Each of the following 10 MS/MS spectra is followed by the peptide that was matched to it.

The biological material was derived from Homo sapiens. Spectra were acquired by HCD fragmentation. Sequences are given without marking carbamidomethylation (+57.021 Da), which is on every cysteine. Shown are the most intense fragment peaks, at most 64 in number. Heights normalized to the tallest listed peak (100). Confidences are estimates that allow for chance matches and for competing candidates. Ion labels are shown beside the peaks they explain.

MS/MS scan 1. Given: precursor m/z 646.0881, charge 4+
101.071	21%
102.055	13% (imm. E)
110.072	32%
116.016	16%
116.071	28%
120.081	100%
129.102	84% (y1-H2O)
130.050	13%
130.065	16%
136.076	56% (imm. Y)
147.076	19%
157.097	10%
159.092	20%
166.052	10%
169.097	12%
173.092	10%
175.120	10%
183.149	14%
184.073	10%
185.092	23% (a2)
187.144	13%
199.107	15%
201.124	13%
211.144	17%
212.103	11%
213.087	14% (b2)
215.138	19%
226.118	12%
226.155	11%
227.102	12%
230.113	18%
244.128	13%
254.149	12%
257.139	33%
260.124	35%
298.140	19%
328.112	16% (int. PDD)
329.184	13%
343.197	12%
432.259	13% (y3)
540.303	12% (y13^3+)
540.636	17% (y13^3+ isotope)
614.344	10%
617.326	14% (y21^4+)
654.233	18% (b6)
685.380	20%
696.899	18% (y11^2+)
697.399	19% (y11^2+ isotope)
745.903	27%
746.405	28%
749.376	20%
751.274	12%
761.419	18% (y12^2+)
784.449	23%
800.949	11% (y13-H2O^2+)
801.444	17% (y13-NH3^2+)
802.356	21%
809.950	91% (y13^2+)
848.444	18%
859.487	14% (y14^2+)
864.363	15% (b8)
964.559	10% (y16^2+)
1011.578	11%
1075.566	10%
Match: DPNPDDPLVPEIARIYKTDREK [90%]
Elemental formula: C113H181N31O38 | Calculated monoisotopic mass: 2580.3184 Da | Mass error: +1.9 ppm | Order taken from the database: N3-D6, P7-L8, I12-D19, R20-K22

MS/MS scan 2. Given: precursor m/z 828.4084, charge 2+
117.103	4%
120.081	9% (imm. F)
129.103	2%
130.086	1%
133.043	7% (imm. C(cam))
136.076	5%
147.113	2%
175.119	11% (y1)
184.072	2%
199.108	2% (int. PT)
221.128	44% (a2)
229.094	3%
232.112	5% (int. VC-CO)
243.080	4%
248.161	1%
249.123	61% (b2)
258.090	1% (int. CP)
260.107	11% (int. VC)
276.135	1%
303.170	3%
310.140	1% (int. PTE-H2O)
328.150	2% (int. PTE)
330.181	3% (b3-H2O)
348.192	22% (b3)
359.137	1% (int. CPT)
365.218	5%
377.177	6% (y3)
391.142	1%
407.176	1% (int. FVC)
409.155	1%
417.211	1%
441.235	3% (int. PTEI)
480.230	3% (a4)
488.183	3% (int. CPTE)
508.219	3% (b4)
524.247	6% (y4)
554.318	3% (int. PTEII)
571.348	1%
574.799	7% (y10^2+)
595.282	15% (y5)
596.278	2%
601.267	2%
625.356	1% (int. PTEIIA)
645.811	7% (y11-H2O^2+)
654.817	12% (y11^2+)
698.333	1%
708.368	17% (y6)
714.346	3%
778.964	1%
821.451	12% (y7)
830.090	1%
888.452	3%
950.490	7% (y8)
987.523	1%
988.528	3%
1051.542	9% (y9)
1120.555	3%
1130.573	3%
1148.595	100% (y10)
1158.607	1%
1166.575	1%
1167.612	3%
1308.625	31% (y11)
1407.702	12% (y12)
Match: TFVCPTEIIAFSN(+0.98)R [99%]
Elemental formula: C74H114N18O23S | Calculated monoisotopic mass: 1654.8025 Da | Mass error: -0.1 ppm | Order taken from the database: T1-F2, S12-N13

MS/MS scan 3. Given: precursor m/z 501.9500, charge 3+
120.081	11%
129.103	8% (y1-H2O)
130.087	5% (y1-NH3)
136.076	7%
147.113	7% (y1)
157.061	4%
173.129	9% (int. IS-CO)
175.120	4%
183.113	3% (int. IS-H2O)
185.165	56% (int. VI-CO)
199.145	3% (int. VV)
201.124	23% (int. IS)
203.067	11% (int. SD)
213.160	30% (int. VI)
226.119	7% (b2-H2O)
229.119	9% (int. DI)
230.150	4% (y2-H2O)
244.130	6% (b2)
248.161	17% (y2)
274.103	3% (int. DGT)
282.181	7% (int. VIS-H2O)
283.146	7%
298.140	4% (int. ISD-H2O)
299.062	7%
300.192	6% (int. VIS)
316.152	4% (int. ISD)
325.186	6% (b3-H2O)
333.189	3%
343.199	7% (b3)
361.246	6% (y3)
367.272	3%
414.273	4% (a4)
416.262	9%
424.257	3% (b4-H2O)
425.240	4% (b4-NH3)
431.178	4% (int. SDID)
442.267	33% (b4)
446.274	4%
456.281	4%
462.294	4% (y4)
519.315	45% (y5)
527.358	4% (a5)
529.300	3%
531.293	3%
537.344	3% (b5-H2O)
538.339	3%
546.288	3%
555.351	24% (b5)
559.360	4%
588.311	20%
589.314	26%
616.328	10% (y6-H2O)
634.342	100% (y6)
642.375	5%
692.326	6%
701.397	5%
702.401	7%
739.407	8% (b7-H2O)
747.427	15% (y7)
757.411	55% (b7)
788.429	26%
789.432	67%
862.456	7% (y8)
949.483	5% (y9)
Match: DKVVISDIDGTITK [99%]
Elemental formula: C65H114N16O24 | Calculated monoisotopic mass: 1502.8192 Da | Mass error: +6.0 ppm | Order taken from the database: D1-K2

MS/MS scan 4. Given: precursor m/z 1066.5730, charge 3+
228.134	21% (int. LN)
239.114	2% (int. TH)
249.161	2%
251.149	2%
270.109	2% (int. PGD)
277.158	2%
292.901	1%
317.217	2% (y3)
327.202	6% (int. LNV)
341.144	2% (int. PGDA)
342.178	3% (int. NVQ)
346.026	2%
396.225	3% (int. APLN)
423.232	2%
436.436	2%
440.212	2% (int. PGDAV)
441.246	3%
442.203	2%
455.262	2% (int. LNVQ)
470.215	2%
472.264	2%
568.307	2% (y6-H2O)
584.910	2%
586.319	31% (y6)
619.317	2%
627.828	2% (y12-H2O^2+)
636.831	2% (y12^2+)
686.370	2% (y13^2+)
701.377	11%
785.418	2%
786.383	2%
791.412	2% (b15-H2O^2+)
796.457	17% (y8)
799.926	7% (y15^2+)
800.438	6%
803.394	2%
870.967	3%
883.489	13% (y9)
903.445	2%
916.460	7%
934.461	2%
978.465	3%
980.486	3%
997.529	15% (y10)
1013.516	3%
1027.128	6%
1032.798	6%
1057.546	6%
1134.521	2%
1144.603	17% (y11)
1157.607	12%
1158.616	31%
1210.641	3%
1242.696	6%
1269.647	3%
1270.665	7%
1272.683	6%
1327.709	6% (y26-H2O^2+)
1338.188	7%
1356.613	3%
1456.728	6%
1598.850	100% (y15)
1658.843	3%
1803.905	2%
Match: (+43.01)-PTHFTVYTKGAGKAPLNVQFNSPLPGDAVK [85%]
Elemental formula: C146H225N39O42 | Calculated monoisotopic mass: 3196.6669 Da | Mass error: +9.5 ppm | Order taken from the database: P1-P15, L16-N17, P23-L24, P25-D27, A28-K30

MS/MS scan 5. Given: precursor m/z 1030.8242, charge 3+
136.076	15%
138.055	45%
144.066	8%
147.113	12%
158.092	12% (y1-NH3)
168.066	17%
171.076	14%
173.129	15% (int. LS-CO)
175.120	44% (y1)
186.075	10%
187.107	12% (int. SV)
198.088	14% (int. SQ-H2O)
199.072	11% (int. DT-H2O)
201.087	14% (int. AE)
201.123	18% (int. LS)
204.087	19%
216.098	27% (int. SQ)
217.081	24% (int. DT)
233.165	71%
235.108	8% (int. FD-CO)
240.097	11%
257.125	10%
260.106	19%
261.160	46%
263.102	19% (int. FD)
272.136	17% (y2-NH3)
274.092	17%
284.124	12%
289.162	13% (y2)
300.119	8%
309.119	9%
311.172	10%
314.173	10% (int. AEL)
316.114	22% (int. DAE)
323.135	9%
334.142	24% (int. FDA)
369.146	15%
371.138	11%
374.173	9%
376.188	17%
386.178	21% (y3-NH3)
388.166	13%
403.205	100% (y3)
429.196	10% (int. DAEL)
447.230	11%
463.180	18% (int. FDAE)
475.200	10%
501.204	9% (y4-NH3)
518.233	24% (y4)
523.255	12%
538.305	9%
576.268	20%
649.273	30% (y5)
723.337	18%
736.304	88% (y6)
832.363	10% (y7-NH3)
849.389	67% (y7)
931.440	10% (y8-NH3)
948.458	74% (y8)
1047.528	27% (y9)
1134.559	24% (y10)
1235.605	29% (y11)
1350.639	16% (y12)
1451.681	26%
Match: HSVFDAELSQLQTQVGDTSVVLSMDNNR [90%]
Elemental formula: C129H208N38O48S | Calculated monoisotopic mass: 3089.4724 Da | Mass error: -7.0 ppm | Order taken from the database: H1-G16

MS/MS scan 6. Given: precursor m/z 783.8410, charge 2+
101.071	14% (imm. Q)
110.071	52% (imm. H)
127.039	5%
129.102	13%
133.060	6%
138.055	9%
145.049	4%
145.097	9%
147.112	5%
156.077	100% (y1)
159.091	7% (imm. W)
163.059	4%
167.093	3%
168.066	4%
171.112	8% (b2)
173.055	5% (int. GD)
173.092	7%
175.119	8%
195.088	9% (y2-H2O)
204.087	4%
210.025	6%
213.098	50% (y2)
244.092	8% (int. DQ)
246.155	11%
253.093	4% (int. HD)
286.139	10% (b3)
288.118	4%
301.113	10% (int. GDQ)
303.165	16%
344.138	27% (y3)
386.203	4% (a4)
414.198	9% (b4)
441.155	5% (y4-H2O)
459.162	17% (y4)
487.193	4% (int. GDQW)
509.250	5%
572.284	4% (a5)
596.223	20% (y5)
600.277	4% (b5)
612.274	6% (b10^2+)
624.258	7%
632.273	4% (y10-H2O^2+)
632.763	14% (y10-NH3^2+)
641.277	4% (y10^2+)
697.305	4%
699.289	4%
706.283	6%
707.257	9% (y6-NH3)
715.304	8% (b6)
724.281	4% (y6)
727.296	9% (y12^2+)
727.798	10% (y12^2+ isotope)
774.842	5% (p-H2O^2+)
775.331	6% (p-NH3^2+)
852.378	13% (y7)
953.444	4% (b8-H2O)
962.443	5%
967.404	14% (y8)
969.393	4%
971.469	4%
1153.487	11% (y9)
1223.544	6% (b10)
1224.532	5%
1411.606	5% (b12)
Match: IGDQWDKQHDMGH [99%]
Elemental formula: C66H95N21O22S | Calculated monoisotopic mass: 1565.6681 Da | Mass error: -0.4 ppm | Order taken from the database: none

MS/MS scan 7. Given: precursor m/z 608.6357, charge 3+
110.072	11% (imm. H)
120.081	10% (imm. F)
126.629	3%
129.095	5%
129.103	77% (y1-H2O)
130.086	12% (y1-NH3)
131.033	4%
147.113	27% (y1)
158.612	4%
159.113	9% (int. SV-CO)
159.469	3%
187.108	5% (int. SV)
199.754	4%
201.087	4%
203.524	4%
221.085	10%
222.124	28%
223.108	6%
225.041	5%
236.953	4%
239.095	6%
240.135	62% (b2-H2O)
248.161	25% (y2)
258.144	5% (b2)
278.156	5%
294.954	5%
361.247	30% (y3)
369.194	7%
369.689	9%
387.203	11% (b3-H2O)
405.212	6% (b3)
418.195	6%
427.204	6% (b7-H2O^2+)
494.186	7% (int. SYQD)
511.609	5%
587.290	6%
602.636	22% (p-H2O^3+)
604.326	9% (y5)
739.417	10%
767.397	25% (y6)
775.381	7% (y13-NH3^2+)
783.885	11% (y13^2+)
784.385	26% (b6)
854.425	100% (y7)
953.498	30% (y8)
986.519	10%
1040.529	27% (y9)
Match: EKFNQHSVSYQDLTK [99%]
Elemental formula: C80H122N22O27 | Calculated monoisotopic mass: 1822.8850 Da | Mass error: +0.2 ppm | Order taken from the database: E1-K2, N4-H6, Q11-D12

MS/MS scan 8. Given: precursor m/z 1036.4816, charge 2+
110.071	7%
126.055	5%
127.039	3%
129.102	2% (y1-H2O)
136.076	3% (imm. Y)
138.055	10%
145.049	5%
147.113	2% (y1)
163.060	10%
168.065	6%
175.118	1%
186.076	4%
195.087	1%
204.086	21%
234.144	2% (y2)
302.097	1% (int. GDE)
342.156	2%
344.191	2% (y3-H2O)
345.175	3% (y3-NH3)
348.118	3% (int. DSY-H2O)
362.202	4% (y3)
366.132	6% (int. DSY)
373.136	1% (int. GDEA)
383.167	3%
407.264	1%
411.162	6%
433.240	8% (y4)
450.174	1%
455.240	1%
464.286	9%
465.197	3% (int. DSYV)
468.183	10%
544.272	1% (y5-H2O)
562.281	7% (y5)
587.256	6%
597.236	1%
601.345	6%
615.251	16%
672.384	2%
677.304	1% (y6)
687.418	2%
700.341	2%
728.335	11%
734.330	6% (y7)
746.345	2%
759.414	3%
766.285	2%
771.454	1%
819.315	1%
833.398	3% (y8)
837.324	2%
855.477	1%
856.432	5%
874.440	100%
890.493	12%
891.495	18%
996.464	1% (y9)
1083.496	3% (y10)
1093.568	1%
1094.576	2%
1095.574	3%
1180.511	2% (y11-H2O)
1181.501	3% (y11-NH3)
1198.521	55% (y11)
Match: (+43.01)-VMVGMGQKDSYVGDEAQSK [85%]
Elemental formula: C85H138N24O32S2 | Calculated monoisotopic mass: 2070.9350 Da | Mass error: +6.6 ppm | Order taken from the database: V1-K8

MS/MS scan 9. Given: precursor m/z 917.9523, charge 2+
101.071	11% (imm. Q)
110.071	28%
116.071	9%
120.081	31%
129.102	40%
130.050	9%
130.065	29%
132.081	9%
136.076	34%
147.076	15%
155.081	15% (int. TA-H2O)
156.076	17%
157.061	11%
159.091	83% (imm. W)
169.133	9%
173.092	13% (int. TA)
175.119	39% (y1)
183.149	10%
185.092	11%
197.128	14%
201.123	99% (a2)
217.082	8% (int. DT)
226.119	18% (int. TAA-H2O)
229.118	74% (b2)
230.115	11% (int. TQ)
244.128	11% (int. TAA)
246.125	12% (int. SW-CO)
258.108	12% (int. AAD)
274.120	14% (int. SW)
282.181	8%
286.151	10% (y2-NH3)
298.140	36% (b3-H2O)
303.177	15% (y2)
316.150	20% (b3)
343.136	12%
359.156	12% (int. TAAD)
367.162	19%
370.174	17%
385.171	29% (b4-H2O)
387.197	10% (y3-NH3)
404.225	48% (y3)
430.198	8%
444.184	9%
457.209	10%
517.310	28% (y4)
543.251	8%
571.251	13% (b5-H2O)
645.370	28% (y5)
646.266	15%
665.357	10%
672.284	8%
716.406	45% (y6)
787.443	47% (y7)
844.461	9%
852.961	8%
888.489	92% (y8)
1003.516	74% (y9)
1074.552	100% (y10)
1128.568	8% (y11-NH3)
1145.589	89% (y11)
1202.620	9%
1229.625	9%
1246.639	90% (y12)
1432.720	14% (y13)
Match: DLSSWTAADTAAQITQR [99%]
Elemental formula: C77H123N23O29 | Calculated monoisotopic mass: 1833.8857 Da | Mass error: +2.4 ppm | Order taken from the database: D1-L2

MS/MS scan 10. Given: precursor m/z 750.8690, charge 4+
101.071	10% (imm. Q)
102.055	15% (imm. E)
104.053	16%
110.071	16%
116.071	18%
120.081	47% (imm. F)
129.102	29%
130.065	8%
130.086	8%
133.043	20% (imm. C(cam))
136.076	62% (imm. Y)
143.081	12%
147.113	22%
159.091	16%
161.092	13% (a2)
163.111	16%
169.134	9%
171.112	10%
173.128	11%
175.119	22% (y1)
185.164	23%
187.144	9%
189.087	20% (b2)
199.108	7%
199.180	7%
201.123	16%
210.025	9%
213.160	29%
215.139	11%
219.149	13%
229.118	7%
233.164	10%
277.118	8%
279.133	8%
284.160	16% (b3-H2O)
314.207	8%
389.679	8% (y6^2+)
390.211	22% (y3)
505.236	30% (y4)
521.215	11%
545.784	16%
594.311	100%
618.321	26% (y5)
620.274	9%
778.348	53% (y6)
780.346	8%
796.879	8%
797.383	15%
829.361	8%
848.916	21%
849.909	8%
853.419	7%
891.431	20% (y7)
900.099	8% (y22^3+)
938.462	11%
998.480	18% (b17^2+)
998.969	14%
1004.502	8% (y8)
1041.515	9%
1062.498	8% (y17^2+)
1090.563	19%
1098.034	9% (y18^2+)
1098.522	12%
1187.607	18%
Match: STIFENLANKADRDQYELLCLDNTR with an M+1 precursor [85%]
Elemental formula: C127H203N37O45S | Calculated monoisotopic mass: 2998.4454 Da | Order taken from the database: S1-T2, F4-L7, N9-E17, N23-T24